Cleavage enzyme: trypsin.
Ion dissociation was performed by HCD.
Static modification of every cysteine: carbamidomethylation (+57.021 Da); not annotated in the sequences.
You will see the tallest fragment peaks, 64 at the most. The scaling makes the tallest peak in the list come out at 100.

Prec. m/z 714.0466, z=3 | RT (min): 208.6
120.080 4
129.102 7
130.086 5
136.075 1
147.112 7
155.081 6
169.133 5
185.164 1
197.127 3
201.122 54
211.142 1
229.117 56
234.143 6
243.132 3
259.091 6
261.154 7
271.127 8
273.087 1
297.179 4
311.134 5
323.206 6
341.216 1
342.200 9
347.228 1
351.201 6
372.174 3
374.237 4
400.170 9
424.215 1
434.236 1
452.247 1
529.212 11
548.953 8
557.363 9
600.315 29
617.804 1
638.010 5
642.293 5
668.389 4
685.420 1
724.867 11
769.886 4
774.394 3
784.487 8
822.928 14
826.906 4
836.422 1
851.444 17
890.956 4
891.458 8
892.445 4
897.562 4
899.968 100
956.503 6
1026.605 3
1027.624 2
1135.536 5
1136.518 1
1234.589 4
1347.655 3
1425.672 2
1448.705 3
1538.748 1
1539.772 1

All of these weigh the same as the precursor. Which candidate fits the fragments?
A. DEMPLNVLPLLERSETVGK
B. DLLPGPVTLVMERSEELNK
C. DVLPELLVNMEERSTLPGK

Answer: B

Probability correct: 99%
Identified fragments: 129.102 is y1-H2O, 130.086 is y1-NH3, 147.112 is y1, 155.081 is int(PG), 169.133 is int(PV-CO), 197.127 is int(PV), 201.122 is a2, 211.142 is int(LP), 229.117 is b2, 243.132 is int(EL), 259.091 is int(EE), 261.154 is y2, 342.200 is b3, 351.201 is int(PGPV), 372.174 is int(EEL), 374.237 is y3, 452.247 is int(PGPVT), 600.315 is y16(3+), 617.804 is y10(2+), 638.010 is y17(3+), 724.867 is y12(2+), 774.394 is y13(2+), 822.928 is y14(2+), 851.444 is y15(2+), 890.956 is y16-H2O(2+), 891.458 is y16-NH3(2+), 899.968 is y16(2+), 956.503 is y17(2+), 1135.536 is y9, 1234.589 is y10